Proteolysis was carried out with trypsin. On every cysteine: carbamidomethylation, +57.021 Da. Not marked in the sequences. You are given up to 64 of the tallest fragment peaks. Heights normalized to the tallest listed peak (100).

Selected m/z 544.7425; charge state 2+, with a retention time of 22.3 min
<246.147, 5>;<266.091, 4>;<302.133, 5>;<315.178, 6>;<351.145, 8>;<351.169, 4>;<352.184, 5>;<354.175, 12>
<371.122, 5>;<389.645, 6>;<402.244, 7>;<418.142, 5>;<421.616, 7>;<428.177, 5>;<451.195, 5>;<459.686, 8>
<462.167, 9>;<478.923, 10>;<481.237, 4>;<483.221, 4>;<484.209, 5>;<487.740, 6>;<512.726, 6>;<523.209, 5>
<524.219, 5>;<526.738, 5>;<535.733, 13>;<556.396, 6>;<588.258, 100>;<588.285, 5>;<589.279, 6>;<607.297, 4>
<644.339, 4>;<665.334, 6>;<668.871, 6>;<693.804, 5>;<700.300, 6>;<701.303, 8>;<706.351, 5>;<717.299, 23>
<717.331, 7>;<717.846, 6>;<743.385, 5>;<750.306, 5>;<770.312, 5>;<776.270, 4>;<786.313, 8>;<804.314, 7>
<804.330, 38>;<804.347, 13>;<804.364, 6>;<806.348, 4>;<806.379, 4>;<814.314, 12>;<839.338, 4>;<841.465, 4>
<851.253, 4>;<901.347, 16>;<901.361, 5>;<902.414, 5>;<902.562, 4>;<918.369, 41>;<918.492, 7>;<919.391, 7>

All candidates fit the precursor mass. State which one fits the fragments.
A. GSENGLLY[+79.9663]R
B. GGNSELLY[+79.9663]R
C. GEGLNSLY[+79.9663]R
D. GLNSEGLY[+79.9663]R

Answer D: GLNSEGLY[+79.9663]R. b and y ions that find a matching peak: 2 for A, 1 for B, 2 for C and 6 for D.

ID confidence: confident
Annotation:
y2: 418.142
y4: 588.258
y5: 717.299
y6: 804.330
y7: 918.369
y7 2+: 459.686
y6-H2O: 786.313
y7-NH3: 901.347
b4-H2O: 354.175
b5-H2O: 483.221
b5-NH3: 484.209
precursor-H2O 2+: 535.733